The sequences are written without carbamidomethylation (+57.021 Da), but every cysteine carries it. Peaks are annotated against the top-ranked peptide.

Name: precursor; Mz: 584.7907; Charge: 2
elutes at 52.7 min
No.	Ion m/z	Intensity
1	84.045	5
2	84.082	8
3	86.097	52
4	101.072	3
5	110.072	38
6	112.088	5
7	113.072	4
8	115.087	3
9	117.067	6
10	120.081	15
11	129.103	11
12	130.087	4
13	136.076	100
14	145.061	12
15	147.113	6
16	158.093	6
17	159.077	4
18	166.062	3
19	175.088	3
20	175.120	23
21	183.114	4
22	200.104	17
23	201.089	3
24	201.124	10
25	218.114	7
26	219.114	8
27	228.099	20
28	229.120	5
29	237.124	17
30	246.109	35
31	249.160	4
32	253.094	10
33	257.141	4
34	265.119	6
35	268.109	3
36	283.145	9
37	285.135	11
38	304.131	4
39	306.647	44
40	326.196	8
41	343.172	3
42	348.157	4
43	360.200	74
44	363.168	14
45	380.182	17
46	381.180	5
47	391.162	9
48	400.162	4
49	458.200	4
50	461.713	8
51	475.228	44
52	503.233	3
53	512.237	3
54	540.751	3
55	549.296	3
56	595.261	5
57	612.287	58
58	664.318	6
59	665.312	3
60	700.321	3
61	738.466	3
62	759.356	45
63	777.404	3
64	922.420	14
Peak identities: 147.113 is y1 +K; 549.296 is y5; 664.318 is y6 +D; 777.404 is y7 +I; 229.120 is b2 +LD; 129.103 is y1-H2O; 130.087 is y1-NH3; 201.124 is a2; 84.082 is immonium K-NH3; 86.097 is immonium L/I; 136.076 is immonium Y
Rank 1: LDYIDSDSIK
Confidence in the match: 99%
Lower-ranked matches: -
Theoretical neutral mass: 1167.5659 Da
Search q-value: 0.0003
Neutral mass: 1167.567 Da

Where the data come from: The study's record names Candidatus Kuenenia stuttgartensis and Candidatus Brocadia sapporoensis. Sample details: material: enrichment culture biomass. Proteins were proteolysed with trypsin. Spectra were recorded on Q Exactive using HCD fragmentation.